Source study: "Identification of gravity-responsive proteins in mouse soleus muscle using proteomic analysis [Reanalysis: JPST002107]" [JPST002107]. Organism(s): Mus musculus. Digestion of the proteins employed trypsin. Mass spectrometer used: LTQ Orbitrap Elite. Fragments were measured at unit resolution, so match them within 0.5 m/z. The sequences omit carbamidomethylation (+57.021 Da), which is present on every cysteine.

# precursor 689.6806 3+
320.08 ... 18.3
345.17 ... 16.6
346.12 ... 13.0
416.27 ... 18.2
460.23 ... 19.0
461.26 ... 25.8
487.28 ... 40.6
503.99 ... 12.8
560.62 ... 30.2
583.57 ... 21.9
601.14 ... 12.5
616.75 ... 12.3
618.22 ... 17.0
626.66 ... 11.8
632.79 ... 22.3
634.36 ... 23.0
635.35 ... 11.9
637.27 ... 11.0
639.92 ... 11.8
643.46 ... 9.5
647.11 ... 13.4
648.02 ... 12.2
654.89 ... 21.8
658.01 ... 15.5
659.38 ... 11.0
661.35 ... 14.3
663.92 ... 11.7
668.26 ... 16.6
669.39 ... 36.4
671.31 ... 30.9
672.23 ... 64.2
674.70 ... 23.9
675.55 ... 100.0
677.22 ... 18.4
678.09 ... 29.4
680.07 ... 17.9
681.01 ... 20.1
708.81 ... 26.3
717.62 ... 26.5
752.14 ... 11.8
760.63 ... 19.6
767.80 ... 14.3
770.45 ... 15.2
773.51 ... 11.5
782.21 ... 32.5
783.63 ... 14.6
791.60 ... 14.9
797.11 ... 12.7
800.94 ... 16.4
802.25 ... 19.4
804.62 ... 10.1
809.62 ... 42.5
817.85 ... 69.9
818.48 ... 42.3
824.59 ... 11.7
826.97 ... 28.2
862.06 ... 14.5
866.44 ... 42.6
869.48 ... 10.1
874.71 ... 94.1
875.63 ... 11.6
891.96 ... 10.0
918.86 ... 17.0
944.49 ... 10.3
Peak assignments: y3 +LGR (345.17), y4 +A (416.27), y5 +A (487.28), y6 +F (634.36), y9++ +RDT (503.99), y10++ +L (560.62), y13++ +K[+43.0058]ND (760.63), y14++ +D (817.85), y15++ +I (874.71), b3 +DGF (320.08), b12++ (717.62), b15++ +FAA (862.06), y6 13C (635.35)
Rank 1: DGFIDK[+43.0058]NDLRDTFAALGR
ID confidence: 0.90
PTMs: carbamylation on K6
Calculated mass: 2066.0181 Da
Explained intensity: 27%
Bonds covered: 9 of 17
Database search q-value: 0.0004
Precursor neutral mass: 2066.020 Da